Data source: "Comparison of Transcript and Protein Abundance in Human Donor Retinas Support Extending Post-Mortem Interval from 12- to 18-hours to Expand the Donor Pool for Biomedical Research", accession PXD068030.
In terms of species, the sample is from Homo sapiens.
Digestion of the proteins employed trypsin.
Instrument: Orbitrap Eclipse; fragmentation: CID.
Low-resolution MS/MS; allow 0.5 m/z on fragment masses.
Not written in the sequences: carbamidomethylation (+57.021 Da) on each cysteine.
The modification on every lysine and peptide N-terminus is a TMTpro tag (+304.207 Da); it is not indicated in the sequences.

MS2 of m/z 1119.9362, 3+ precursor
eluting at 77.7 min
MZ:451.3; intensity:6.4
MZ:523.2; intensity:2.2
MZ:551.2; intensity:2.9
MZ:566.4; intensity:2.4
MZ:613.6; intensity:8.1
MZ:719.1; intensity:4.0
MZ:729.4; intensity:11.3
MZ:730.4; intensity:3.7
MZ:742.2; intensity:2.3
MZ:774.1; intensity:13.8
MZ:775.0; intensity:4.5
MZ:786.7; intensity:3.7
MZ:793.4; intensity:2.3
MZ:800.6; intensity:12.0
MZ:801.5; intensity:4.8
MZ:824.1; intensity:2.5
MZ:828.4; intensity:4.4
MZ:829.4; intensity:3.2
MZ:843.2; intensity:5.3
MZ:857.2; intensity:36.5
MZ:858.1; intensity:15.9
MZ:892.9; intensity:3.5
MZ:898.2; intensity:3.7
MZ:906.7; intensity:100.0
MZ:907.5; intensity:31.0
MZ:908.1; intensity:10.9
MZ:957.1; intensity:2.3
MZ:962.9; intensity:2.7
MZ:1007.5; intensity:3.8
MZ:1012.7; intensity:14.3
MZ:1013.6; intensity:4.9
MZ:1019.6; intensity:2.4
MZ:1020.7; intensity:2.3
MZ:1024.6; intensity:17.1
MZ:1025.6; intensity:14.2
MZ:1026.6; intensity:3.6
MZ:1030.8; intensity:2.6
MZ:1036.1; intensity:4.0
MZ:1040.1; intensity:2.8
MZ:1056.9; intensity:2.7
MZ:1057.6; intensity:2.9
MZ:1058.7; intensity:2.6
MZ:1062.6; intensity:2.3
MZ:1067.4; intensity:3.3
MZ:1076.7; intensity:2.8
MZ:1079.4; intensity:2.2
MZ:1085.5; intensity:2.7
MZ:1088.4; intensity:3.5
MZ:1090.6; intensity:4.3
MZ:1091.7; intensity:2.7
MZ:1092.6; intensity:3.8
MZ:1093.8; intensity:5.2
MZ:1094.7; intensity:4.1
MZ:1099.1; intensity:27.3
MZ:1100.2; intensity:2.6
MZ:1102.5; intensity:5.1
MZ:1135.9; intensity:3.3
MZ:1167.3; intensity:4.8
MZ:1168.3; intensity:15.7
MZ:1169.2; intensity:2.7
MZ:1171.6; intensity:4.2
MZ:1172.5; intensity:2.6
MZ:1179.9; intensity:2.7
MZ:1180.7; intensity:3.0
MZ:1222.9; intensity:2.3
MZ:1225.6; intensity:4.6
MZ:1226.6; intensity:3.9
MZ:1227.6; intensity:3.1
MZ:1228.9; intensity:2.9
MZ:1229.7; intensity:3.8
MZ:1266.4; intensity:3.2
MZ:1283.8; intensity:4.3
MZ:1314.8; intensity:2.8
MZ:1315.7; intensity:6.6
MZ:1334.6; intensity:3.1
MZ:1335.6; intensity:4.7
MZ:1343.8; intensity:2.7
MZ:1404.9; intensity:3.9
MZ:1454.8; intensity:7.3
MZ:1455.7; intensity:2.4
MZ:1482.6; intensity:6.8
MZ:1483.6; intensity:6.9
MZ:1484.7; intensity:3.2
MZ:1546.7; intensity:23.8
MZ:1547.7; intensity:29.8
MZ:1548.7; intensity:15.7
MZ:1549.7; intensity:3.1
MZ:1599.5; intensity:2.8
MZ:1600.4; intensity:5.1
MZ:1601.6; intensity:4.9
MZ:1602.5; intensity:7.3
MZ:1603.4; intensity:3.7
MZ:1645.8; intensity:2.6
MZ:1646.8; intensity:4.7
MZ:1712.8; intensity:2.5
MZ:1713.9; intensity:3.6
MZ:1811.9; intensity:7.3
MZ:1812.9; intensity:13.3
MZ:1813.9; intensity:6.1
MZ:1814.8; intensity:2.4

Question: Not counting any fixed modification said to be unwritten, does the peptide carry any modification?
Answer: Yes, it has oxidation on M14.

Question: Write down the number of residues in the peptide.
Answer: The peptide is 20 residues long.

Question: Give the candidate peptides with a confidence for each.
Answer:
1) MDLEKPNYIVPDYM[Oxidation]PVVYDK	99%

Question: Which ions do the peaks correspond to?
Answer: {"y1+": 451.3, "b2+": 551.2, "y2+": 566.4, "b5++": 613.6, "y3+": 729.4, "y3+ iso1": 730.4, "y10++": 774.1, "b4+": 793.4, "b8++": 800.6, "y4+": 828.4, "b9++": 857.2, "b10++": 906.7, "b12++": 1012.7, "y6+": 1024.6, "y6+ iso1": 1025.6, "y7+": 1171.6, "y7+ iso1": 1172.5, "y8+": 1334.6, "y10+": 1546.7, "y11+": 1645.8}